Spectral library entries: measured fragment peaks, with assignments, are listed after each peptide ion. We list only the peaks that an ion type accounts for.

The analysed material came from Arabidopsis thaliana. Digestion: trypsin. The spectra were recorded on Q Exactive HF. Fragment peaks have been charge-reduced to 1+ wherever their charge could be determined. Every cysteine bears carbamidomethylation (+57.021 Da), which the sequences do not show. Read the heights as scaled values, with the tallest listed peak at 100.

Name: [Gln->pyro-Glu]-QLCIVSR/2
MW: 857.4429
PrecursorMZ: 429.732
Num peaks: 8
133.043 31 C(cam) immonium
175.119 14 y1
197.128 16 a2
225.122 8 b2
262.151 51 y2
361.219 100 y3
385.153 75 b3
634.334 41 y5
Est. probability: 0.99

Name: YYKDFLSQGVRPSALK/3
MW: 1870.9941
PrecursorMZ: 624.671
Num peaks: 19
129.102 37 y1-H2O
130.086 13 y1-NH3
136.076 44 Y immonium
147.113 18 y1
260.197 7 y2
263.103 5 int DF
299.139 37 a2
578.350 5 y11(2+)
827.512 7 y8
1042.597 21 y10
1302.755 18 y12
1400.768 6 y13-NH3
1417.781 60 y13
1528.847 5 y14-NH3
1545.874 100 y14
1612.807 12 b14
1708.935 24 y15
1725.882 7 b15
1871.996 70 p
Est. probability: 0.99